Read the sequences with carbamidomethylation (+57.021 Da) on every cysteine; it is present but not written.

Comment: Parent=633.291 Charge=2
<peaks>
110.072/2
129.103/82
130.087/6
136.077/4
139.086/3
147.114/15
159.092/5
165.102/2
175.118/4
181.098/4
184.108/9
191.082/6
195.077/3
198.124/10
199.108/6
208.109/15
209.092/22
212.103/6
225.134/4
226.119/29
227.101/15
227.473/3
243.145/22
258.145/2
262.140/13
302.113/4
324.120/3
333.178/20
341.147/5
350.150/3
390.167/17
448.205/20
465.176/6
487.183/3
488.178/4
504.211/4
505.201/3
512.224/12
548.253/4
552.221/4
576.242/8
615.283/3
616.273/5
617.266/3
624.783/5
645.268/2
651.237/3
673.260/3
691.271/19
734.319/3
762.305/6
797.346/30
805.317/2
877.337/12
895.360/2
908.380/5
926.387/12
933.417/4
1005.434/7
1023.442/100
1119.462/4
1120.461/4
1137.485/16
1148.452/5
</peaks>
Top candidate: KNPEYWDADK
Posterior probability: 99%
Not ruled out: none found
Mods: none; Molecular formula: C57H80N14O19; Calculated monoisotopic mass: 1264.5724 Da; Matched intensity: 84%; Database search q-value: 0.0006; Precursor neutral mass: 1264.567 Da; Order not shown by the fragments: Y5-W6
Fragment matches:
mz,ion
1023.442,y8
129.103,y1-18
797.346,y6
226.119,b2-17
209.092,int. PE-18
243.145,b2
448.205,y4
333.178,y3
691.271,int. PEYWD
390.167,y6-18^2
1137.485,y9
147.114,y1
227.101,int. PE
262.140,y2
926.387,y7
512.224,y8^2
184.108,int. NP-28
576.242,int. PEYW
1005.434,y8-18
465.176,int. YWD
199.108,int. PE-28
762.305,int. PEYWDA
130.087,y1-17
212.103,int. NP
616.273,y5-18
624.783,p-17^2
159.092,imm W
341.147,int. NPE
908.380,y7-18
933.417,b7
1120.461,y9-17
225.134,b2-18
504.211,int. NPEY
488.178,int. WDAD
136.077,imm Y
302.113,int. WD
1119.462,b9
350.150,int. YW
615.283,b5-17

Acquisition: Protease used: trypsin. Mass spectrometer Q Exactive HF, fragmentation HCD.